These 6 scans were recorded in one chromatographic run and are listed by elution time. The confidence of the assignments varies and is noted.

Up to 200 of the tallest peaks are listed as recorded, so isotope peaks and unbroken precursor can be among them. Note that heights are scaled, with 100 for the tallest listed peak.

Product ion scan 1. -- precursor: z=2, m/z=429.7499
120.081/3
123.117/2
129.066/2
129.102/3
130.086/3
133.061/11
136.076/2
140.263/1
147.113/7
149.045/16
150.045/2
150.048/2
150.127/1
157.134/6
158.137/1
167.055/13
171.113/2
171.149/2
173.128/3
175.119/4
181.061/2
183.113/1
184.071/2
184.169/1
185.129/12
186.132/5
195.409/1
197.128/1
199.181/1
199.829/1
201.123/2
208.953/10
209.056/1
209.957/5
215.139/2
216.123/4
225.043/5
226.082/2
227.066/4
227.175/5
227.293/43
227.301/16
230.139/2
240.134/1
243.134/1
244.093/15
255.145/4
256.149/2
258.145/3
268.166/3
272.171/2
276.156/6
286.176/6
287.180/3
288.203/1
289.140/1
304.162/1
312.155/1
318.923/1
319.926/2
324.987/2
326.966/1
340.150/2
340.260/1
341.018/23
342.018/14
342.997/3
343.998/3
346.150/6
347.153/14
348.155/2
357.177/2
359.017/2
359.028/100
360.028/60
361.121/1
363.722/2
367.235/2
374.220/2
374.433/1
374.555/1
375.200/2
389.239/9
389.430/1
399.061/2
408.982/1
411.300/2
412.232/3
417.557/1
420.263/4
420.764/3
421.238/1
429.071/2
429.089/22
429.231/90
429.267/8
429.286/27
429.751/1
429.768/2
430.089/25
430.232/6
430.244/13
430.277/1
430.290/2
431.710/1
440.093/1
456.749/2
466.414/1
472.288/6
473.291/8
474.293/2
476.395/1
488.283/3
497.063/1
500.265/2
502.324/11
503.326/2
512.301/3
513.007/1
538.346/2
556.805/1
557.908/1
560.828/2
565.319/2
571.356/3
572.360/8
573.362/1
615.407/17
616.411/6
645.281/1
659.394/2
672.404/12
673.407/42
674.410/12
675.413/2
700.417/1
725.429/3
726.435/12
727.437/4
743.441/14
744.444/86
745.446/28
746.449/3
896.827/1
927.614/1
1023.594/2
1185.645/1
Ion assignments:
129.102: y1-H2O
130.086: y1-NH3
147.113: y1
226.082: b2-H2O
227.066: b2-NH3
244.093: b2
258.145: y2-H2O
276.156: y2
340.150: b3-NH3
357.177: b3
363.722: y6-NH3(2+)
389.239: y3
421.238: precursor-NH3(2+)
429.751: precursor(2+)
502.324: y4
503.326: y4 13C
615.407: y5
616.411: y5 13C
726.435: y6-NH3
727.437: y6-NH3 13C
Peptide matches:
- DQILLEK [0.75]

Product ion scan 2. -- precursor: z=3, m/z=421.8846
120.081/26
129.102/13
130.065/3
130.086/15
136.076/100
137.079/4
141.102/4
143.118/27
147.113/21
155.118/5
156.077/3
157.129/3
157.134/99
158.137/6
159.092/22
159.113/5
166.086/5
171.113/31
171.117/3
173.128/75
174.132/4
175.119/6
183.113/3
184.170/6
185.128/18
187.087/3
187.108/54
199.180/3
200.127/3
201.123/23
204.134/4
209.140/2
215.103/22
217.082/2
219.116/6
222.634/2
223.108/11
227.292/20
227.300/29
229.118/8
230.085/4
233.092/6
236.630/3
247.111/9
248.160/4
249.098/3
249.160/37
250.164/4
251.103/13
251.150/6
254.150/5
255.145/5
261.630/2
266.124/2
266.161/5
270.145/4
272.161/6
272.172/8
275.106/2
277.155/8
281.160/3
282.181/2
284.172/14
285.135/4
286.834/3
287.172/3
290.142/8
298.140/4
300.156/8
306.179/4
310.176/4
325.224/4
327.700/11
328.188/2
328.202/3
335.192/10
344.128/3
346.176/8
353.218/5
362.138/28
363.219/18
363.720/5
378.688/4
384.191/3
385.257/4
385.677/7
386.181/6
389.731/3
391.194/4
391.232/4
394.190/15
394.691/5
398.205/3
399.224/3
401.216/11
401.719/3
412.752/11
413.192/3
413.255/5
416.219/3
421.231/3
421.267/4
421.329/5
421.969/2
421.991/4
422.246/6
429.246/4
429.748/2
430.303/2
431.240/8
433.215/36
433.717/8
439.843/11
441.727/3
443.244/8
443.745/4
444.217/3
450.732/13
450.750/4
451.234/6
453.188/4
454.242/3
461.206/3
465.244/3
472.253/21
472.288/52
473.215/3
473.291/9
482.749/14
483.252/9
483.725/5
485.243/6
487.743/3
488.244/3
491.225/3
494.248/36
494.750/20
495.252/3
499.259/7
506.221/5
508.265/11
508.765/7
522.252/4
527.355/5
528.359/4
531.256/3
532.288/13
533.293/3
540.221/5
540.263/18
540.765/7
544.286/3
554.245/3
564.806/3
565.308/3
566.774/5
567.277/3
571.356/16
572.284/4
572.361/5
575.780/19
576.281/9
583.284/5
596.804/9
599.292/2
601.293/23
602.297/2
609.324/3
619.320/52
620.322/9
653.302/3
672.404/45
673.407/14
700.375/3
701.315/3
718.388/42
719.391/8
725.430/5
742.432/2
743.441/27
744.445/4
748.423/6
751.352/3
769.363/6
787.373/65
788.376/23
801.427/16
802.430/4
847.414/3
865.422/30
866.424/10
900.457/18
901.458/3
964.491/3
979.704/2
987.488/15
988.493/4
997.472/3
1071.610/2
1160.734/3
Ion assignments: none made
Peptide matches: no reliable match

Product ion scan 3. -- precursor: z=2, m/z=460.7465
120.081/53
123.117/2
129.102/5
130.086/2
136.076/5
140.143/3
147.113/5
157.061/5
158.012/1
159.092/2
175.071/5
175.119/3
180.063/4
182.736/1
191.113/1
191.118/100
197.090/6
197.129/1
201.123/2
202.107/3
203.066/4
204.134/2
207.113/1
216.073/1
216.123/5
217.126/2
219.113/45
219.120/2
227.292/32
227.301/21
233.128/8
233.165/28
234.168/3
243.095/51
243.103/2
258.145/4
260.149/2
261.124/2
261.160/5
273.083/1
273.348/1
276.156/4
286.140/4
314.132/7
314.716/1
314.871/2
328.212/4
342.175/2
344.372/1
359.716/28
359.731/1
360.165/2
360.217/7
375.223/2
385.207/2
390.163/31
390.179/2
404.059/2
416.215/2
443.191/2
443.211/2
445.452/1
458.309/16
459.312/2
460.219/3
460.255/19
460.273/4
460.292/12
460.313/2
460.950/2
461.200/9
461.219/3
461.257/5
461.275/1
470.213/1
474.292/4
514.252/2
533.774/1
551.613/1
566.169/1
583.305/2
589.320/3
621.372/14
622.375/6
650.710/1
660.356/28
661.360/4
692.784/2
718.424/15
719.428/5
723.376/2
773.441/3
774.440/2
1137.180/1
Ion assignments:
129.102: y1-H2O
130.086: y1-NH3
147.113: y1
233.128: a2
258.145: y2-H2O
261.124: b2
276.156: y2
375.223: y3
390.163: b3
660.356: y5
661.360: y5 13C
773.441: y6
774.440: y6 13C
Peptide matches:
- M(+15.99)IERVEK [0.80]

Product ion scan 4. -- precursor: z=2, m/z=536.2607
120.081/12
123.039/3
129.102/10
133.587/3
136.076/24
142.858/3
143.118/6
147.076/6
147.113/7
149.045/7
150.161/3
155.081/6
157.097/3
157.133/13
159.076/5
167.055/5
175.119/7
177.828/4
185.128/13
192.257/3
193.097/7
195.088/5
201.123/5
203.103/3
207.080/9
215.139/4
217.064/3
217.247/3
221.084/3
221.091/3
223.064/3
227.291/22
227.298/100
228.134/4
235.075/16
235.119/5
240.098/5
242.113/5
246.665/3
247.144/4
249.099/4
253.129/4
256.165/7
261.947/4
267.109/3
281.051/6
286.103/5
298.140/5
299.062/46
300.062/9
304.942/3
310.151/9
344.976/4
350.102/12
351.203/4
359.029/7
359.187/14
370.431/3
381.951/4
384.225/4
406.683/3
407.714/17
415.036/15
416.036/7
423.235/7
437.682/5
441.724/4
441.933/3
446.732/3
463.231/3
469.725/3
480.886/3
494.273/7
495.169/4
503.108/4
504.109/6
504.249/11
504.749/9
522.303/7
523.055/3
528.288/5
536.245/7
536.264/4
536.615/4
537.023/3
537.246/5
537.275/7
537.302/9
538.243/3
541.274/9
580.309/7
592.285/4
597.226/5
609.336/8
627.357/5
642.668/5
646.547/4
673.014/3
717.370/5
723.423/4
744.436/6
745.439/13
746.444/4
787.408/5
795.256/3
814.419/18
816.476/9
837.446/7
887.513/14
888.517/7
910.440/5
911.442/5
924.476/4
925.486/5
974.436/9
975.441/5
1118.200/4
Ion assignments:
207.080: a2
217.064: b2-H2O
235.075: b2
235.119: y2-H2O
253.129: y2
286.103: b3-CH4SO
310.151: y3
350.102: b3
423.235: y4
469.725: b9-H2O(2+)
522.303: y5
536.264: precursor(2+)
609.336: y6
837.446: y8
924.476: y9
925.486: y9 13C
Peptide matches:
- M(+15.99)SDLSVIGHP [0.90]
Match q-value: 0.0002
From protein: Versican core protein (VCAN, P13611)
Protein positions: 1337-1346
Residues the ladder does not order: H9-P10

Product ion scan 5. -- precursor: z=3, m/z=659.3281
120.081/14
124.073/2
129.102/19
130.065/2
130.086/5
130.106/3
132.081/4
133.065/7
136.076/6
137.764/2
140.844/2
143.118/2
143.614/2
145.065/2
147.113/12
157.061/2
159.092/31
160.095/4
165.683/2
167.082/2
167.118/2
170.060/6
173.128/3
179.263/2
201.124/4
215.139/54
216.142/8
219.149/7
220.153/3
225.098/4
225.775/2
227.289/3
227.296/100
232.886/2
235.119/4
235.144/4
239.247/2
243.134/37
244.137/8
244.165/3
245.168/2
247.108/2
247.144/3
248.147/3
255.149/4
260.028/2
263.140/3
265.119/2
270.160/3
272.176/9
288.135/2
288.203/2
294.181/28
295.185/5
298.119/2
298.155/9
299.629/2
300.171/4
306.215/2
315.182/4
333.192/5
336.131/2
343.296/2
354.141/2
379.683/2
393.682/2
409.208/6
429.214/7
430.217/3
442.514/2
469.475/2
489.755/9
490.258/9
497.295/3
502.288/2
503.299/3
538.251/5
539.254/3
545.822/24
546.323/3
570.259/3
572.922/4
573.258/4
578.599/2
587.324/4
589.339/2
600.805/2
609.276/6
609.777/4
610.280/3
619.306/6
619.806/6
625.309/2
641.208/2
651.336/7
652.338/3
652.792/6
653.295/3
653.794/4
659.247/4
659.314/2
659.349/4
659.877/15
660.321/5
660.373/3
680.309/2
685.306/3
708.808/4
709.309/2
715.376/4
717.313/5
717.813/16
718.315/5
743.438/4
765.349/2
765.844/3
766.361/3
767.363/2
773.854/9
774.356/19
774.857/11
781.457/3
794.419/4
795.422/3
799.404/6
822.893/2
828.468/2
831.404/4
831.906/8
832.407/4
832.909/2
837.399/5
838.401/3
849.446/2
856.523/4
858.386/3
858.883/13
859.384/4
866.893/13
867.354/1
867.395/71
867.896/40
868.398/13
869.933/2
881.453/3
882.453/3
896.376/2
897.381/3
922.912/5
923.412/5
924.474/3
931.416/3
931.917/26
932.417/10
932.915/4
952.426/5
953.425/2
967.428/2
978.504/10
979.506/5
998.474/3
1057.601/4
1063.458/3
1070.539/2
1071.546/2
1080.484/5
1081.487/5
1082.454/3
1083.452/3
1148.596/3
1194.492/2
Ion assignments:
129.102: y1-H2O
130.086: y1-NH3
130.106: y1-H2O 13C
136.076: imm Y
147.113: y1
159.092: imm W
160.095: imm W 13C
255.149: b4(2+)
298.155: b2-NH3
315.182: b2
333.192: y2
489.755: y8(2+)
490.258: y8(2+) 13C
503.299: y4
570.259: int. PPM(+15.99)ID
774.356: y13-NH3(2+)
774.857: y13-NH3(2+) 13C
794.419: y6
795.422: y6 13C
799.404: y14-CH4SO(2+)
822.893: y14-NH3(2+)
831.404: y14(2+)
831.906: y14(2+) 13C
832.407: y14(2+) 13C2
832.909: y14(2+) 13C3
881.453: y7
882.453: y7 13C
978.504: y8
979.506: y8 13C
998.474: b8
Peptide matches:
- WKPPM(+15.99)IDNPSYQGIWK [0.80]
- WKP(+15.99)PMIDNPSYQGIWK [0.05]
- WKPP(+15.99)MIDNPSYQGIWK [0.05]
Same sequence; the site is what is uncertain.
From protein: Calnexin (CANX, P27824)
Protein positions: 383-398

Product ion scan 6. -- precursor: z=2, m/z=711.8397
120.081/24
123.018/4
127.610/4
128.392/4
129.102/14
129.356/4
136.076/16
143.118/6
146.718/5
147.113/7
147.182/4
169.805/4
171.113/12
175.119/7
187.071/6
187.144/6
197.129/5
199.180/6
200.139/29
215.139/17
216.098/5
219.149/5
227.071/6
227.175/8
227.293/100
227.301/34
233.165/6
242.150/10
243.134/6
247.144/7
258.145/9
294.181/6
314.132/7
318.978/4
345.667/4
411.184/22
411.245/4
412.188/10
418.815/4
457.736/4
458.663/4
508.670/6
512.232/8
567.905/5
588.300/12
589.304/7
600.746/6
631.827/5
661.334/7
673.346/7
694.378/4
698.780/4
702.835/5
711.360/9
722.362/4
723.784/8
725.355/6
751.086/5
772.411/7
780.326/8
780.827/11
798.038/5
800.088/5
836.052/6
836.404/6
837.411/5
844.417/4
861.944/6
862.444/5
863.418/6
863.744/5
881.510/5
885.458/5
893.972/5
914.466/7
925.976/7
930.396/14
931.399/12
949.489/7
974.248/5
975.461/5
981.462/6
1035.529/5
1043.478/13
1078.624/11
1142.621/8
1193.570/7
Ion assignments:
175.119: y1
258.145: b2
673.346: b6
702.835: precursor-H2O(2+)
772.411: b7
863.418: y7
Peptide matches:
- KEGMNIVEAM(+15.99)ER [0.55]

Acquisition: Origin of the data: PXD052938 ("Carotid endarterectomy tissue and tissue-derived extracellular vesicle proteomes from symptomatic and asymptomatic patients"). The sample under study is from Homo sapiens. Proteins were proteolysed with trypsin. Which instrument and fragmentation? Orbitrap Exploris 480 and HCD.